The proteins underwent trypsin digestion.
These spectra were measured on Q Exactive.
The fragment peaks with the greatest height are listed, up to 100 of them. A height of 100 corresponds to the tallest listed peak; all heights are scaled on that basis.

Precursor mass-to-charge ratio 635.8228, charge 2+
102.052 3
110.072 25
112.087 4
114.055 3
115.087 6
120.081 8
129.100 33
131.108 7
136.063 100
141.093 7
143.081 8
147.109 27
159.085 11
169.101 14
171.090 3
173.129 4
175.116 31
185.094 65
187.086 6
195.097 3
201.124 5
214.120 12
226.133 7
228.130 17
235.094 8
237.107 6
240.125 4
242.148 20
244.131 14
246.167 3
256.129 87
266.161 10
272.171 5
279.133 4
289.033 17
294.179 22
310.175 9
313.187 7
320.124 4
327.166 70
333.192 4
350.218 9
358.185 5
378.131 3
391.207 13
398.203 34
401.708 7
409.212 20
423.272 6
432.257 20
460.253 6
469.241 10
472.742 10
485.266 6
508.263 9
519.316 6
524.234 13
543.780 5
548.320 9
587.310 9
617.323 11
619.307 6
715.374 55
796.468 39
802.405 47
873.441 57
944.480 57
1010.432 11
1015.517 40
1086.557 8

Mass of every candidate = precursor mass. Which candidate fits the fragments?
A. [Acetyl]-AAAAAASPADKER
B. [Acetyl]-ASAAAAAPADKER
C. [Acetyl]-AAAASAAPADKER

A - [Acetyl]-AAAAAASPADKER. Ion matches (b and y): 18 for A, 5 for B and 14 for C.

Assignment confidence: 99%
Matched peaks: 175.116 (y1); 432.257 (y3); 715.374 (y6); 802.405 (y7); 401.708 (y7^2); 873.441 (y8); 944.480 (y9); 472.742 (y9^2); 1015.517 (y10); 508.263 (y10^2); 1086.557 (y11); 543.780 (y11^2); 114.055 (b1); 185.094 (b2); 256.129 (b3); 327.166 (b4); 398.203 (b5); 469.241 (b6); 115.087 (int. AA-28); 143.081 (int. AA); 214.120 (int. AAA); 244.131 (int. DK); 112.087 (Imm-R-17)